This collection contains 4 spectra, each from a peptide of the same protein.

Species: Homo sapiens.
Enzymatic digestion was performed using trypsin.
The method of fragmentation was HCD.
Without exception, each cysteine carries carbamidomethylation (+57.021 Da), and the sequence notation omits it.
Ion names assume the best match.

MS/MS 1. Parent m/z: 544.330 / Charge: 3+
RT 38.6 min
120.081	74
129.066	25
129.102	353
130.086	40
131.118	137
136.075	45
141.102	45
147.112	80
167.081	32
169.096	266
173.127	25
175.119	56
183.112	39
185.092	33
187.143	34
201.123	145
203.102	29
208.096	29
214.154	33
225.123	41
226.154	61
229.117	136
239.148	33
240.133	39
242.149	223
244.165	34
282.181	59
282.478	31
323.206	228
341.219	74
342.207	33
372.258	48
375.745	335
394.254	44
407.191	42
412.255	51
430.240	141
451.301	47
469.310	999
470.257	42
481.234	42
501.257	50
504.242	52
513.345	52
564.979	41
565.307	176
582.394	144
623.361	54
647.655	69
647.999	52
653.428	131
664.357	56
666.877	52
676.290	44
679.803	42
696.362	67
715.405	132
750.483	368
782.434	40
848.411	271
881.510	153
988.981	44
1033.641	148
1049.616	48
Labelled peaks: 147.112 -> y1; 372.258 -> y3; 469.310 -> y4; 582.394 -> y5; 653.428 -> y6; 750.483 -> y7; 375.745 -> y7(2+); 1033.641 -> y10; 229.117 -> b2; 470.257 -> b4; 782.434 -> b7; 881.510 -> b8; 129.102 -> y1-H2O; 130.086 -> y1-NH3; 451.301 -> y4-H2O; 201.123 -> a2; 141.102 -> int(PA-CO); 167.081 -> int(PS-H2O); 169.096 -> int(PA); 185.092 -> int(PS); 214.154 -> int(LQ-CO); 226.154 -> int(KP); 242.149 -> int(LQ); 282.181 -> int(PAI); 323.206 -> int(PPK); 412.255 -> int(KPSV)
ID: LDLQKPSVPAIPPKK
Confidence: fairly confident

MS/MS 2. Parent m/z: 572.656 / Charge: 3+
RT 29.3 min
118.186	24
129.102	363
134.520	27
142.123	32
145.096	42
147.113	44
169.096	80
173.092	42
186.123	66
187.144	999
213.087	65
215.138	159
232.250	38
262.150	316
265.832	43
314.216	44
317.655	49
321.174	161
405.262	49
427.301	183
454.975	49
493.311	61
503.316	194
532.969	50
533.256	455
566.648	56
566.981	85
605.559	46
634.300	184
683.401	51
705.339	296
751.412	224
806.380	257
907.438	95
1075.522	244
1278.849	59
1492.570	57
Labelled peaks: 147.113 -> y1; 321.174 -> y3; 533.256 -> y5; 634.300 -> y6; 317.655 -> y6(2+); 705.339 -> y7; 806.380 -> y8; 907.438 -> y9; 1075.522 -> y11; 751.412 -> y15(2+); 215.138 -> b2; 405.262 -> b8(2+); 129.102 -> y1-H2O; 187.144 -> a2; 566.648 -> prec-H2O(3+); 566.981 -> prec-NH3(3+); 145.096 -> int(AT-CO); 169.096 -> int(PA); 173.092 -> int(AT); 186.123 -> int(GK); 213.087 -> int(PD); 314.216 -> int(GKK); 427.301 -> int(IGKK)
ID: TIGKKLPATTATPDSSK
Confidence: confident

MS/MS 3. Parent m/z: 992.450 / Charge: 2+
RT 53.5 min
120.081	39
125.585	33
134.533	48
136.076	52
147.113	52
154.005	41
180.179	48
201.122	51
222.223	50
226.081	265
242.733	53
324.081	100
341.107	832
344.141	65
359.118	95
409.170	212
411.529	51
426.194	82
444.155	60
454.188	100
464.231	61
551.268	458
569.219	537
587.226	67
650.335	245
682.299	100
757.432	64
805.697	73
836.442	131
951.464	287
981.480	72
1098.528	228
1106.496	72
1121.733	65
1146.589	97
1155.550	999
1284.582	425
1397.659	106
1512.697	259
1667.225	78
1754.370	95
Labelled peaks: 147.113 -> y1; 464.231 -> y4; 551.268 -> y5; 650.335 -> y6; 836.442 -> y8; 951.464 -> y9; 1098.528 -> y10; 1155.550 -> y11; 1284.582 -> y12; 1397.659 -> y13; 1512.697 -> y14; 359.118 -> b3; 587.226 -> b5; 226.081 -> b2-H2O; 341.107 -> b3-H2O; 454.188 -> b4-H2O; 569.219 -> b5-H2O; 682.299 -> b6-H2O; 344.141 -> int(DID); 120.081 -> Imm-F
ID: (+42.01)-SNDIDLEGFDSVVSSTEK
Confidence: confident

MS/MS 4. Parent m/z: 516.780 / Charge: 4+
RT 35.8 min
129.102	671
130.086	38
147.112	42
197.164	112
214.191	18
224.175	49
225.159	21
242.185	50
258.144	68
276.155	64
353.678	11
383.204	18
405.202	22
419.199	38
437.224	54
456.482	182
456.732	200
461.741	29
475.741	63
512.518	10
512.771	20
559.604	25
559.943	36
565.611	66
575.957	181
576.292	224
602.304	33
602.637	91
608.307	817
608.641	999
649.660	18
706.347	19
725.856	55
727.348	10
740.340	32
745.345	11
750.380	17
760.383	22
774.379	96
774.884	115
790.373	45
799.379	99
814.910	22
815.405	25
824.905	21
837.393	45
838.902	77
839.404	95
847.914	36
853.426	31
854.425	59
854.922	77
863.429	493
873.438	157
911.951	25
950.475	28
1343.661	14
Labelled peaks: 147.112 -> y1; 276.155 -> y2; 405.202 -> y3; 873.438 -> y7; 437.224 -> y7(2+); 1343.661 -> y11; 750.380 -> y12(2+); 814.910 -> y13(2+); 863.429 -> y14(2+); 575.957 -> y14(3+); 911.951 -> y15(2+); 608.307 -> y15(3+); 456.482 -> y15(4+); 242.185 -> b2; 129.102 -> y1-H2O; 130.086 -> y1-NH3; 258.144 -> y2-H2O; 854.425 -> y14-H2O(2+); 854.922 -> y14-NH3(2+); 224.175 -> b2-H2O; 225.159 -> b2-NH3; 214.191 -> a2; 512.518 -> prec-NH3(4+); 383.204 -> int(PER); 706.347 -> int(PPERPE); 740.340 -> int(PERPEM); 456.732 -> y15(4+)+i; 512.771 -> prec-NH3(4+)+i; 576.292 -> y14(3+)+i; 608.641 -> y15(3+)+i; 815.405 -> y13(2+)+i
ID: KIPPERPEMLPNRTEEK
Confidence: fairly confident

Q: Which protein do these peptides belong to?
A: SH3 domain-containing kinase-binding protein 1 (SH3KBP1, Q96B97).

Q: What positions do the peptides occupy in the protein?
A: TIGKKLPATTATPDSSK (243-259), KIPPERPEMLPNRTEEK (363-379), LDLQKPSVPAIPPKK (388-402), SNDIDLEGFDSVVSSTEK (458-475).

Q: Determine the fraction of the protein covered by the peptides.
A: Together they cover 67 out of 665 residues (10%).